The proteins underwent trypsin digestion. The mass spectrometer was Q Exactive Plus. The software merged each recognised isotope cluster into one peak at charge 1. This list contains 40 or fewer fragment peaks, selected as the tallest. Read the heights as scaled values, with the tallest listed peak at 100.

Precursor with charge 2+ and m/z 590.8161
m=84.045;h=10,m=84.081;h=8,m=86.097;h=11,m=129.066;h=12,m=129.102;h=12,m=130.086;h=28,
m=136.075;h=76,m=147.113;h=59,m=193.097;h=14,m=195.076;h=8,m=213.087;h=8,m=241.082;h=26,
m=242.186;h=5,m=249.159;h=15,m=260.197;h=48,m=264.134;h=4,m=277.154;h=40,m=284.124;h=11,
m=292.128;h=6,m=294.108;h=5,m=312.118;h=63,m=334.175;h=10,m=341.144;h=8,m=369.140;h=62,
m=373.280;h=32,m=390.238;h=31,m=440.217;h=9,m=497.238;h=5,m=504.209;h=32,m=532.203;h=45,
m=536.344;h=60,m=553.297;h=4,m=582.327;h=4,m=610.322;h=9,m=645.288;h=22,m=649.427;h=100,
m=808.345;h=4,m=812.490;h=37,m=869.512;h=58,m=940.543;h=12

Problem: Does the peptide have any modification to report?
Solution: Yes, record cyclisation to pyroglutamate on the N-terminus.

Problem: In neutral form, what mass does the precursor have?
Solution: From (m/z − 1.00728) × 2 we get 1179.618 Da.

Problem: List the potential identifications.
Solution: {"[-17.0265]-QEAGYLYLIK": "firm, 99%"}

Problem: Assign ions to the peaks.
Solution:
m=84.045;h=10 [a1],m=84.081;h=8 [immonium K-NH3],m=86.097;h=11 [immonium L/I],m=129.066;h=12 [int(AG)],m=129.102;h=12 [y1-H2O],m=130.086;h=28 [y1-NH3],
m=136.075;h=76 [immonium Y],m=147.113;h=59 [y1],m=193.097;h=14 [?],m=195.076;h=8 [?],m=213.087;h=8 [a2],m=241.082;h=26 [b2],
m=242.186;h=5 [y2-H2O],m=249.159;h=15 [int(YL-CO)],m=260.197;h=48 [y2],m=264.134;h=4 [?],m=277.154;h=40 [int(YL)],m=284.124;h=11 [a3],
m=292.128;h=6 [int(AGY)],m=294.108;h=5 [b3-H2O],m=312.118;h=63 [b3],m=334.175;h=10 [int(GYL)],m=341.144;h=8 [a4],m=369.140;h=62 [b4],
m=373.280;h=32 [y3],m=390.238;h=31 [int(LYL)],m=440.217;h=9 [int(YLY)],m=497.238;h=5 [int(GYLY)],m=504.209;h=32 [a5],m=532.203;h=45 [b5],
m=536.344;h=60 [y4],m=553.297;h=4 [?],m=582.327;h=4 [?],m=610.322;h=9 [?],m=645.288;h=22 [b6],m=649.427;h=100 [y5],
m=808.345;h=4 [b7],m=812.490;h=37 [y6],m=869.512;h=58 [y7],m=940.543;h=12 [y8]

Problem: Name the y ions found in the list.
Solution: y1, y2, y3, y4, y5, y6, y7 and y8.